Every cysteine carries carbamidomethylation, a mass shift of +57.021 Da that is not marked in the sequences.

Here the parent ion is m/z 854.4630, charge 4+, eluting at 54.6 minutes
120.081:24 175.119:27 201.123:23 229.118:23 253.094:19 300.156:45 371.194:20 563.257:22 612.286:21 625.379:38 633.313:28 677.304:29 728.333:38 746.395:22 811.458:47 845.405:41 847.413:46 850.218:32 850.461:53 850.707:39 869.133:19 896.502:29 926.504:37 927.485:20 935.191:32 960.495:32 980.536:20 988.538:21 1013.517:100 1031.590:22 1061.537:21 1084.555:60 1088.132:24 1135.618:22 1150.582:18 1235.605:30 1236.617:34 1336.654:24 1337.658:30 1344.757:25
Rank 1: LSFQHDPETSVLVLRKPGINVASDWSIHLR
Estimated probability: 90%
Chemical formula: C154H244N44O44; Intensity explained: 40%; Bond coverage: 8 of 29; Species: Homo sapiens; Stretches of unproven order: L1-S2, F3-Q4, H5-D6, P7-V21, S23-D24, S26-L29
Identified fragments: 175.12 is y1+, 625.38 is y5+, 811.46 is y6+, 1013.52 is y8+, 1084.56 is y9+, 896.50 is y24+++, 980.54 is y26+++, 201.12 is b2+, 728.33 is b6+, 612.29 is b11-H2O++, 1336.65 is b12-H2O+, 253.09 is HD internal, 120.08 is Imm-F, 1337.66 is b12-H2O+ 13C

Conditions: Biological source: Homo sapiens. Proteins were subjected to digestion with trypsin. Peptide fragmentation: HCD.